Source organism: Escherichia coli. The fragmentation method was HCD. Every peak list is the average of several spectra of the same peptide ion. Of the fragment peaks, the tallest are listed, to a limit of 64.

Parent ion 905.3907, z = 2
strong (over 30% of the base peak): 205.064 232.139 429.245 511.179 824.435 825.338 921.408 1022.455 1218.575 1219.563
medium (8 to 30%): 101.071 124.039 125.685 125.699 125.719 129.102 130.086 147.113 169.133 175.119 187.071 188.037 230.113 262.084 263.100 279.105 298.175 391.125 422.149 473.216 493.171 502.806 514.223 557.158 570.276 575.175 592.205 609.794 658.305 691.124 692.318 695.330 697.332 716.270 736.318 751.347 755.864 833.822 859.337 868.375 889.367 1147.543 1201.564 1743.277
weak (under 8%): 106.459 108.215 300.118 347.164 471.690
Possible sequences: {"GM(ox)GESNPVTGN(me)TC(cam)DNVK": 0.99}
PTMs: oxidation on M2, methylation on N11 and carbamidomethylation on C13 | Molecular formula: C70H116N22O30S2 | Calculated monoisotopic mass: 1808.7669 Da | Matched intensity: 52% | Species: Escherichia coli | Order taken from the database: G1-M2, S5-N6, P7-V8, G10-N11, T12-V16
Marked peaks:
147.113	y1
736.318	y6
921.408	y8
1022.455	y9
1218.575	y11
609.794	y11(2+)
205.064	b2
262.084	b3
391.125	b4
592.205	b6
889.367	b9
129.102	y1-H2O
130.086	y1-NH3
1201.564	y11-NH3
658.305	y12-NH3(2+)
868.375	y16-NH3(2+)
575.175	b6-NH3
187.071	GE internal
230.113	N(me)T internal
298.175	PVT internal
1219.563	y11 isotope